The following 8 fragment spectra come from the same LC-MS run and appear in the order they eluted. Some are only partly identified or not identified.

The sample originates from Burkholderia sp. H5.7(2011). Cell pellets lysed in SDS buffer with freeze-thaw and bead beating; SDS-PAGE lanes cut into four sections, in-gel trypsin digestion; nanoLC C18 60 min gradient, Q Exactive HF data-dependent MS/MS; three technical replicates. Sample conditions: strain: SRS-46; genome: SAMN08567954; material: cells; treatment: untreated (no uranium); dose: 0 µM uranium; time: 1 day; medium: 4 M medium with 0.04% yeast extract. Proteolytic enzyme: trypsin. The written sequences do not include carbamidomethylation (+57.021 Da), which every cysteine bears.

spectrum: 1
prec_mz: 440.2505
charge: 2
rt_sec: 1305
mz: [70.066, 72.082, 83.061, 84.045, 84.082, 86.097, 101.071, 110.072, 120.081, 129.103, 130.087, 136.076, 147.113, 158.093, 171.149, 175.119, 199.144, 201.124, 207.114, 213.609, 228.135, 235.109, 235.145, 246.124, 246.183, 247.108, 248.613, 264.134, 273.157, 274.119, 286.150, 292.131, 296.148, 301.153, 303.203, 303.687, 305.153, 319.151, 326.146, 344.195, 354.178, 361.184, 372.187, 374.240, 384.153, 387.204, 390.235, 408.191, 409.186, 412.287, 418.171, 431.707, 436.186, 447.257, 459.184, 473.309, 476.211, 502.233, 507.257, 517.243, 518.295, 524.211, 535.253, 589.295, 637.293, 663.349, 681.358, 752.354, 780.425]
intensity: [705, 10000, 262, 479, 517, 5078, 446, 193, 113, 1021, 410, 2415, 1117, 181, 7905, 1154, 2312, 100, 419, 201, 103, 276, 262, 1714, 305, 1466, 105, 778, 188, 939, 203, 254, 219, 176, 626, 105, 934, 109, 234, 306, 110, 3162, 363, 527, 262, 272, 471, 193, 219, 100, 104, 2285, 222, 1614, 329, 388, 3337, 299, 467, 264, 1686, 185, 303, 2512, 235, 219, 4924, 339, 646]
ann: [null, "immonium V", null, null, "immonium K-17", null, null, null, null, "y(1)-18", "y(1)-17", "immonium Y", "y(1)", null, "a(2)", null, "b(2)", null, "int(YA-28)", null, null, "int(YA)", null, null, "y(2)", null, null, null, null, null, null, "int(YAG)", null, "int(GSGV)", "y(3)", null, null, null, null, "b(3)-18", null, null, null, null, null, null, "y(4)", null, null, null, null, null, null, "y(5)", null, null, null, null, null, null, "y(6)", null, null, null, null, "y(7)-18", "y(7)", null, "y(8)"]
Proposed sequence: VVYAGSGVK
Probability correct: 0.99
Alternatives: none in contention
PTMs: none
Error: +0.3 ppm

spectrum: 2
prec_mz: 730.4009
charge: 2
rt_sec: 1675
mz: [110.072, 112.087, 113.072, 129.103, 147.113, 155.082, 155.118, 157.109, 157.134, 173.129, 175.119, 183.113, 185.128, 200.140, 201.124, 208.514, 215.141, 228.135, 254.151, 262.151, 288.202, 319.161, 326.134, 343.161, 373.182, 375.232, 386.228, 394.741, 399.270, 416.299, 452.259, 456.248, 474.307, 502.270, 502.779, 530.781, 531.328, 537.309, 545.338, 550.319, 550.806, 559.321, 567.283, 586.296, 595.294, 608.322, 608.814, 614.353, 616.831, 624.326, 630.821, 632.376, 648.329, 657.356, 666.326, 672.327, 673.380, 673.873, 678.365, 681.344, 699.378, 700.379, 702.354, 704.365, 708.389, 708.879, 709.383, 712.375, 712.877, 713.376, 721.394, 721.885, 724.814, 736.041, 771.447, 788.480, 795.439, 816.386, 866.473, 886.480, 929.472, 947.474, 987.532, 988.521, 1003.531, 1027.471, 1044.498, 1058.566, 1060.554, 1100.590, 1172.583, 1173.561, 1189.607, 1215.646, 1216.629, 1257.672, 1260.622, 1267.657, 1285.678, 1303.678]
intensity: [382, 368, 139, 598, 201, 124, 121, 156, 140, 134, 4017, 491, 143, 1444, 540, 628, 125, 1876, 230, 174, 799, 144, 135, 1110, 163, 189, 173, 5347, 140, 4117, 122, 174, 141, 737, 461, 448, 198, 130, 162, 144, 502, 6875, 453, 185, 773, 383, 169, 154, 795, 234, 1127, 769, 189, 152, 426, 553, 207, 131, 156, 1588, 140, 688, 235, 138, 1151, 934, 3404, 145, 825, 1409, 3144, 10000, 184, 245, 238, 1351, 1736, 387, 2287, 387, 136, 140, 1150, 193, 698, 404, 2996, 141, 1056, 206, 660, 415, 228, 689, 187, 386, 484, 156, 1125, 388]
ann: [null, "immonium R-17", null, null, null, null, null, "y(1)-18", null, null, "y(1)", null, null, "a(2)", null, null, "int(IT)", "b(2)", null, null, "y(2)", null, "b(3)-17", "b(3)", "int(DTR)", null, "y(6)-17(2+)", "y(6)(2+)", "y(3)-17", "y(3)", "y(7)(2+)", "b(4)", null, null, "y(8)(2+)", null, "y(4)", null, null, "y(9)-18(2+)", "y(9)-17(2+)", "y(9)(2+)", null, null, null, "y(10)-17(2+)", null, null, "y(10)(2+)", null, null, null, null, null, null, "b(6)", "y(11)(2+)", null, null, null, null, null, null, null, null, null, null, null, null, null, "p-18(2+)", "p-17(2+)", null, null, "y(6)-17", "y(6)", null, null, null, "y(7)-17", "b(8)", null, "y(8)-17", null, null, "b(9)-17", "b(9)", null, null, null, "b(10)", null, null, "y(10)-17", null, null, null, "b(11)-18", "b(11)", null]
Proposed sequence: NLDITDTRDKLR
Probability correct: 0.99
Alternatives: none in contention
PTMs: none
Error: +5.6 ppm

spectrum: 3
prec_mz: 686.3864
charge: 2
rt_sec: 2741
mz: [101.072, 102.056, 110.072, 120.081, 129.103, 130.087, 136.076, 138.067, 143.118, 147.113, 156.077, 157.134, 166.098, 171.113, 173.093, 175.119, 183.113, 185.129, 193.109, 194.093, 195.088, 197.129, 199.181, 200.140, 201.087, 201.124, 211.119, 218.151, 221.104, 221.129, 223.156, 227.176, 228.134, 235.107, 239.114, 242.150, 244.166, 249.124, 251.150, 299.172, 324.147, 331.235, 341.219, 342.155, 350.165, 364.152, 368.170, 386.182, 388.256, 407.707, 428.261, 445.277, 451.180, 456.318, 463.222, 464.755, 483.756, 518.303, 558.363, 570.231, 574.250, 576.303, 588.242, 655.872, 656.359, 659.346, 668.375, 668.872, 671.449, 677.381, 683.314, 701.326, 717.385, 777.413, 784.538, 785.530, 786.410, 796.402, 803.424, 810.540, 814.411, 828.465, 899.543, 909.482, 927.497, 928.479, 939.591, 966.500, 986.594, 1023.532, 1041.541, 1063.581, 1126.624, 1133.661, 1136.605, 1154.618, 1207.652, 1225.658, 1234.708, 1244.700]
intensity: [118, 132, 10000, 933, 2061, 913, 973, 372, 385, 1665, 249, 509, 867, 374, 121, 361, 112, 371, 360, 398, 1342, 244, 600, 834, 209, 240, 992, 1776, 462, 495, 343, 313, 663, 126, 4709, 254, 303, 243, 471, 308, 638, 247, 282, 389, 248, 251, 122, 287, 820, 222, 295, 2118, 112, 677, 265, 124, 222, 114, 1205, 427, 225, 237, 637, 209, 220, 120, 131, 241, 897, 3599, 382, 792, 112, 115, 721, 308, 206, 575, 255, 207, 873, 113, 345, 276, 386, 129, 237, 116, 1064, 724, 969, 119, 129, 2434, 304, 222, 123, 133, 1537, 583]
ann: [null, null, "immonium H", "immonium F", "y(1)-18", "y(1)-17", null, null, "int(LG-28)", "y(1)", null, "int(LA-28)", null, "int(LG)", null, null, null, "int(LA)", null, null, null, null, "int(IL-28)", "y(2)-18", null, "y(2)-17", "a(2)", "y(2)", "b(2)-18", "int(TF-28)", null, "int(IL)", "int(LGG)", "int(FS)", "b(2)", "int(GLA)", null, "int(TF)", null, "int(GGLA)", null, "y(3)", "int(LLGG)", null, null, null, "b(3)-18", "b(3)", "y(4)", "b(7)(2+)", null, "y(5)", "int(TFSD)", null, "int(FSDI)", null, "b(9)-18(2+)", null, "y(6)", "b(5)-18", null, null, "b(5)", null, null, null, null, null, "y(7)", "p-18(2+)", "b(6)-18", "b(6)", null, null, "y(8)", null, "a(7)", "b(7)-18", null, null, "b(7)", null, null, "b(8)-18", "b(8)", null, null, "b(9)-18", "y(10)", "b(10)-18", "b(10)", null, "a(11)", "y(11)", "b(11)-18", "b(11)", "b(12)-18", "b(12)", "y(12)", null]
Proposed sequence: HTFSDILLGGLAK
Probability correct: 0.99
Alternatives: none in contention
PTMs: none
Error: +1.8 ppm

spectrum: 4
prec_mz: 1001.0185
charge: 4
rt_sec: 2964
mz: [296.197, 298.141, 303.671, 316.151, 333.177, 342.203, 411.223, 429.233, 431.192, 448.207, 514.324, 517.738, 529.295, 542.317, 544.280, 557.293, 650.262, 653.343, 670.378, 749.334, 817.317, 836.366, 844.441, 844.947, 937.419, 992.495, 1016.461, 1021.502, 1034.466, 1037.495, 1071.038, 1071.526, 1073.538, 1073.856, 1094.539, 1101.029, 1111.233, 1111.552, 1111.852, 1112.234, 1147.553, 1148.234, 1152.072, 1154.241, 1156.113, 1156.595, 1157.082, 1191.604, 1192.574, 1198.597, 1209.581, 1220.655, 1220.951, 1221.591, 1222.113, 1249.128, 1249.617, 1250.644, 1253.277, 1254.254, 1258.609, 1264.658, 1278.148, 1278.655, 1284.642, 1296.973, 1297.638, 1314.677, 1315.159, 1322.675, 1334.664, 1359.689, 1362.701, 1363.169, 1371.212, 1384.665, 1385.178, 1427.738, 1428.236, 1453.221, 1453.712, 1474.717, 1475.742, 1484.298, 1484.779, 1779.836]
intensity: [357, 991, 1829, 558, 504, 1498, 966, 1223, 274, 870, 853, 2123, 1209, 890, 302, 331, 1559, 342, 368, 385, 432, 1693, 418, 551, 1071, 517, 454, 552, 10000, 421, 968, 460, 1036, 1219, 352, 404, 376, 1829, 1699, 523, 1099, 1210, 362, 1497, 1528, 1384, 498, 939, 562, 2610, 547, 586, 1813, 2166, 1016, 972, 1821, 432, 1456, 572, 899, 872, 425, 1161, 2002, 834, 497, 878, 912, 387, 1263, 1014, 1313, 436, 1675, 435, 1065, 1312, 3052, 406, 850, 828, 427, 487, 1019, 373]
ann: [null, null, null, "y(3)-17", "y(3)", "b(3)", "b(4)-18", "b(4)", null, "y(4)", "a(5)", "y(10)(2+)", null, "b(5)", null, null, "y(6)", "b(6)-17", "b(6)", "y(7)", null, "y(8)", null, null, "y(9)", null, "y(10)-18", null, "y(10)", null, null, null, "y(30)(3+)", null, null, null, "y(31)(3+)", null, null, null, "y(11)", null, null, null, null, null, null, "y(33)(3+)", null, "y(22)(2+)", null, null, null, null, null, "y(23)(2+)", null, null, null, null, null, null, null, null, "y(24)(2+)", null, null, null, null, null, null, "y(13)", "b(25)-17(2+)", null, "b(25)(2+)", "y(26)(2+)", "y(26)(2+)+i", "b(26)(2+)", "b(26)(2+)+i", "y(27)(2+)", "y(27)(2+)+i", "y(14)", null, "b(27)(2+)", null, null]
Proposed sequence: LLDSLQLNAQHTVATPVNWRPGDDVIIPTSVSDDDAK
Probability correct: 0.99
Alternatives: none in contention
PTMs: none
Error: +6.8 ppm

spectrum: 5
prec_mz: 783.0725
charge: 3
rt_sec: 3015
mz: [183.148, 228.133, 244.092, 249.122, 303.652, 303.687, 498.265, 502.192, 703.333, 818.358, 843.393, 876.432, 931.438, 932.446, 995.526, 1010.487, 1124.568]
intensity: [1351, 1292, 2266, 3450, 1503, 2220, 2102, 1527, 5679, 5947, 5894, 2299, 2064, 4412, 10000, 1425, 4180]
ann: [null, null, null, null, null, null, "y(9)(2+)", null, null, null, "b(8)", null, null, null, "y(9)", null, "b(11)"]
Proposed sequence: SHDFLTAAPLAVEPSTGEVHLR
Probability correct: 0.60
Alternatives: none in contention

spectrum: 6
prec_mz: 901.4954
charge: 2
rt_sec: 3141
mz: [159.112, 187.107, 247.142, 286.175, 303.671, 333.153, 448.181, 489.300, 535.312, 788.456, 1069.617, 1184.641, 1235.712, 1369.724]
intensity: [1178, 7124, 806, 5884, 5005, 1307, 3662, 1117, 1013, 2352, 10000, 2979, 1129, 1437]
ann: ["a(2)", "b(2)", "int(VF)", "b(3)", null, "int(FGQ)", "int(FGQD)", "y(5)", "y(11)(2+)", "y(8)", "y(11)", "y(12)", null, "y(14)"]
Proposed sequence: SVVFGQDPAIDALAASIK
Probability correct: 0.90
Alternatives: none in contention
PTMs: none
Error: +7.8 ppm

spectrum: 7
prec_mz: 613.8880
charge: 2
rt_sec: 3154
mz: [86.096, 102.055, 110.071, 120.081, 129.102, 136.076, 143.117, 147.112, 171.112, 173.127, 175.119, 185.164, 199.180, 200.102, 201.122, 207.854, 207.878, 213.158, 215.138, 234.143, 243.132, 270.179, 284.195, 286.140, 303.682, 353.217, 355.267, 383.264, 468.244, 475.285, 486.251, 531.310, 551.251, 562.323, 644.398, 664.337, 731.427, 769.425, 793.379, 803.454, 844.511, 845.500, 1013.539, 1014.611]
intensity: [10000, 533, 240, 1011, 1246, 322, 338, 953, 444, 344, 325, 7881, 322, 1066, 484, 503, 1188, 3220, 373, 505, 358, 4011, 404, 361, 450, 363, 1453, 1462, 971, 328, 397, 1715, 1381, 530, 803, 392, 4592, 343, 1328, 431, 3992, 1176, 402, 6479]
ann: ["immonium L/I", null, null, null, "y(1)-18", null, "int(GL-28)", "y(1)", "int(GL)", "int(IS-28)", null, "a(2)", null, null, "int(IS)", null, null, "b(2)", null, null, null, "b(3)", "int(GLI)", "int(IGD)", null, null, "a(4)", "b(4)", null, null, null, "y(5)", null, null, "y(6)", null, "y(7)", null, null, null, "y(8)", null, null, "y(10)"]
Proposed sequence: LVGLISIGDLVK
Probability correct: 0.99
Alternatives: none in contention
PTMs: none
Error: -2.5 ppm

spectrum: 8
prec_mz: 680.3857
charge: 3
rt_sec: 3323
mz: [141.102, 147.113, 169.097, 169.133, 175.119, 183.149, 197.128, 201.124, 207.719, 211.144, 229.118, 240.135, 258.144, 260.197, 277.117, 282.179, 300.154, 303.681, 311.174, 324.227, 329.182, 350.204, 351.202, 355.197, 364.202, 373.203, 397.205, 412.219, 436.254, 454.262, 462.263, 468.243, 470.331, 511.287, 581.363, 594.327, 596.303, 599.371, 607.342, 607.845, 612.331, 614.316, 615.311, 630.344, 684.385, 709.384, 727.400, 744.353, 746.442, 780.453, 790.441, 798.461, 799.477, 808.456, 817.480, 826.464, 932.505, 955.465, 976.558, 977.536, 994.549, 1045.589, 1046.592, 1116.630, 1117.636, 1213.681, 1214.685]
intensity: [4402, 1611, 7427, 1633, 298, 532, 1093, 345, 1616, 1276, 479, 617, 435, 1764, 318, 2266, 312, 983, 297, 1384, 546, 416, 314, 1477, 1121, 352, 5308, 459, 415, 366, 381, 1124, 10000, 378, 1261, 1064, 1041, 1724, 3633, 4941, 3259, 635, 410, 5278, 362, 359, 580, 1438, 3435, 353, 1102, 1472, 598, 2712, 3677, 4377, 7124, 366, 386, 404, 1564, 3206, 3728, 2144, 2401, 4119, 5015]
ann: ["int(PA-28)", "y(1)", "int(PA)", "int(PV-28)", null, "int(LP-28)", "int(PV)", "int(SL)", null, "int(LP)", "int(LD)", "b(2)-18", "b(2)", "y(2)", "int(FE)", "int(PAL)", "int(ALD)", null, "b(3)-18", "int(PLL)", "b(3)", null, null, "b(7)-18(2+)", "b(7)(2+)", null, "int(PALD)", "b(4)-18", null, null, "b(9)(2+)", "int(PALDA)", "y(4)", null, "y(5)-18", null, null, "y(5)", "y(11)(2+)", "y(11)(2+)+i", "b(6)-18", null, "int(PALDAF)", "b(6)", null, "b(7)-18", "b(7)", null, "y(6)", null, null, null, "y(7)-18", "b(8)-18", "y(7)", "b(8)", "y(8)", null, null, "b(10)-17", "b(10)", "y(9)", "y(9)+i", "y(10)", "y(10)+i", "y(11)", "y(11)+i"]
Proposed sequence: EKATSLPVPALDAFEPLLK
Probability correct: 0.99
Alternatives: none in contention
PTMs: none
Error: +0.1 ppm